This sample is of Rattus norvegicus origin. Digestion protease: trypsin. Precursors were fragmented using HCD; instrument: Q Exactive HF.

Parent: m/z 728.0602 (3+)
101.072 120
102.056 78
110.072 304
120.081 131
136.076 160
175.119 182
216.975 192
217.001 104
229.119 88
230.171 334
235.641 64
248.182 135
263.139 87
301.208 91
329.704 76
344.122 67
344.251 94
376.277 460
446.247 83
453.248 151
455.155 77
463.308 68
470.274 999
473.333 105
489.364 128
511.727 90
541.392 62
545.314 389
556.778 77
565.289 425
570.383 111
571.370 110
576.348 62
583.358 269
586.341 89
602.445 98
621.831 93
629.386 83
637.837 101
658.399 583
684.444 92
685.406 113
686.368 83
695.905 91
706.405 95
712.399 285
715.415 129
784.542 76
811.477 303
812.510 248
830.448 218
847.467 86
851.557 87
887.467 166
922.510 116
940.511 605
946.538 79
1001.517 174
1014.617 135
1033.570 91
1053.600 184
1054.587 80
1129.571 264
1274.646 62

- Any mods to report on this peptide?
  Affirmative: a TMT 6/10/11-plex tag on the N-terminus.

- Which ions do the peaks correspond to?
  101.072 -> immonium Q, 102.056 -> immonium E, 175.119 -> y1, 229.119 -> internal EV, 230.171 -> whole tag, 235.641 -> y4(2+), 344.122 -> internal GDGN, 446.247 -> b2, 453.248 -> y4-NH3, 470.274 -> y4, 545.314 -> b3, 583.358 -> y5, 658.399 -> b4, 712.399 -> y6, 715.415 -> b5, 811.477 -> y7, 830.448 -> b6, 887.467 -> b7, 922.510 -> y8-H2O, 940.511 -> y8, 1001.517 -> b8, 1053.600 -> y9, 1129.571 -> b9

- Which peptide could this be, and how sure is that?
    [TMT6plex]-SEVIGDGNQIEVEIPPTR: very strong